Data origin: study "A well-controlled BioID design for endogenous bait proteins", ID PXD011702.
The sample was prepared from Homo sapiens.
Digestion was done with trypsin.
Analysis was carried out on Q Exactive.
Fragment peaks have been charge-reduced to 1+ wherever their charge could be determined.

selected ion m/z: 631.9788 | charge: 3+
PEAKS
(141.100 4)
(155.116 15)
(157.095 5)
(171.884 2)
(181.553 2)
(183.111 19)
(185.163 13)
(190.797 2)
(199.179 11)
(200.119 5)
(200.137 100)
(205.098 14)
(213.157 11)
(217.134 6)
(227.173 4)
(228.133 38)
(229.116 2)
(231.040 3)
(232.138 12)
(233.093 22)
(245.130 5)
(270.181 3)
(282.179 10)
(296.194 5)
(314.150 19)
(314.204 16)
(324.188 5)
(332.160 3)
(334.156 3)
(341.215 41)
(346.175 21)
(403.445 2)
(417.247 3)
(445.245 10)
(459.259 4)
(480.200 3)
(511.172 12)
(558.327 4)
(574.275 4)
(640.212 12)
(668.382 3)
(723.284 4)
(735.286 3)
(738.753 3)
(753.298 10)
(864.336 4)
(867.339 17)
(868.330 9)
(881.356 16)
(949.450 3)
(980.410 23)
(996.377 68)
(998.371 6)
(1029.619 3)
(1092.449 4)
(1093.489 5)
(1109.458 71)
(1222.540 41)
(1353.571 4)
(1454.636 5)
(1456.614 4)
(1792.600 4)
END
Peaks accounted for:
m/z 232.138: y2 +GR
m/z 640.212: y3 +C[+305.0682]
m/z 753.298: y4 +L
m/z 881.356: y5 +Q
m/z 996.377: y6 +D
m/z 1109.458: y7 +I
m/z 1222.540: y8 +L
m/z 1353.571: y9 +M
m/z 1454.636: y10 +T
m/z 228.133: b2 +NL
m/z 341.215: b3 +L
m/z 735.286: y4-H2O
m/z 864.336: y5-NH3
m/z 1092.449: y7-NH3
m/z 324.188: b3-NH3
m/z 200.137: a2
m/z 185.163: LV-CO internal
m/z 199.179: LL-CO internal
m/z 205.098: TM-CO internal
m/z 213.157: LV internal
m/z 217.134: ML-CO internal
m/z 227.173: LL internal
m/z 229.116: ID internal
m/z 233.093: TM internal
m/z 245.130: ML internal
m/z 296.194: LVT-H2O internal
m/z 314.150: VTM-H2O internal
m/z 314.204: LVT internal
m/z 332.160: VTM internal
m/z 346.175: TML internal
m/z 445.245: LVTM internal
m/z 459.259: TMLI internal
Sequences that fit: {"NLLVTMLIDQLC[+305.0682]GR": 0.90}
PTMs: glutathionylation on C12; Cleavages seen: 11 of 13; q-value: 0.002; Protein match: Acetyl-CoA carboxylase 1 (ACACA, Q13085); Residues: 1038-1051; Neutral mass: 1892.915 Da